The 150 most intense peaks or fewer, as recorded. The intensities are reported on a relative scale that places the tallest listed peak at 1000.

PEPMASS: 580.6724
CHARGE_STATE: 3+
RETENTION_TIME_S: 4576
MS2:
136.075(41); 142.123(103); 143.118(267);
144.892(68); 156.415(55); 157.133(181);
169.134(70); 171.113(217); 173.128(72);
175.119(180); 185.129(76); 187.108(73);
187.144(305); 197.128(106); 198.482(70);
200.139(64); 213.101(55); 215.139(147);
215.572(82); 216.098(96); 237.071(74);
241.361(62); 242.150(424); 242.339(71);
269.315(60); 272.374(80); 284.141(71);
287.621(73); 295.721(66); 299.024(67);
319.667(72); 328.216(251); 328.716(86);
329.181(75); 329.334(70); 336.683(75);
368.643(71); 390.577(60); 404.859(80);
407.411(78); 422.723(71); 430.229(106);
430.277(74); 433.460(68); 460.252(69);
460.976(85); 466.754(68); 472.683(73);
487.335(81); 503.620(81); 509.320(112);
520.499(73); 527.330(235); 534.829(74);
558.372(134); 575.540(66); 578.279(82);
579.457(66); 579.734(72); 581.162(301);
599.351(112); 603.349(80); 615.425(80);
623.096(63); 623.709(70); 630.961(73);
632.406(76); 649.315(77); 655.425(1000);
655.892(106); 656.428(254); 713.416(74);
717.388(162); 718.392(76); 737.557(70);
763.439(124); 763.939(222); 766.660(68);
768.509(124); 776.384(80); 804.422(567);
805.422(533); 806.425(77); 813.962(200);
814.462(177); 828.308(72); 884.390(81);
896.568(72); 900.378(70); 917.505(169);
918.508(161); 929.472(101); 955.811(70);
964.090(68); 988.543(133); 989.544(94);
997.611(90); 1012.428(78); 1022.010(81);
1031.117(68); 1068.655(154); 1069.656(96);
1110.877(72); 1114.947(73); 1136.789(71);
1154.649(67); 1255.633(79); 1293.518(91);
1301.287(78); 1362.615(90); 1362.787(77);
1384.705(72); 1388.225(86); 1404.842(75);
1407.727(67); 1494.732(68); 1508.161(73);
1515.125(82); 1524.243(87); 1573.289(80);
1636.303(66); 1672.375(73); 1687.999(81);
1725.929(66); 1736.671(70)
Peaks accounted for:
- y6, 655.425
- a2, 187.144
- y6 iso1, 656.428
- y6(2+), 328.216
- y14(2+) iso1, 763.939
- y15(2+), 813.962
- y15(2+) iso1, 814.462
- y10, 1068.655
- b2, 215.139
- y5, 558.372
- y14(2+), 763.439
- y7, 768.509
- int. PAALR, 509.320
- y11(2+), 599.351
- b2-H2O, 197.128
- b4, 430.229
- y12(2+), 655.892
- y10 iso1, 1069.656
- y9, 997.611
- y6(2+) iso1, 328.716
- y4, 487.335
- int. TNI, 329.181
- y10(2+), 534.829
- y8, 896.568
- y3-NH3(2+), 200.139
Proposed sequence: ITTNIEATQIPAALRK
Match confidence: 0.99
Could also be: nothing close
Chemical formula: C76H134N22O24; Theoretical neutral mass: 1738.9941 Da; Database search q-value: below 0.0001; Species: Chlamydomonas reinhardtii; Order not fixed by the main ion series: T3-N4, A13-K16
Another precursor seems to contribute: GLAISNSDLIR, charge 2, m/z 579.83; its peaks: b2 171.113, y1 175.119, b3 242.150, y5 603.349, y6 717.388, y7 804.422, y8 917.505, y9 988.543

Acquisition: Derived from Chlamydomonas reinhardtii. Sample details: material: soluble secretome of mating gametes; extract: SDS-PAGE gel slice, tryptic digest. The proteins had been digested by trypsin. The experiment used Orbitrap Fusion as its mass spectrometer.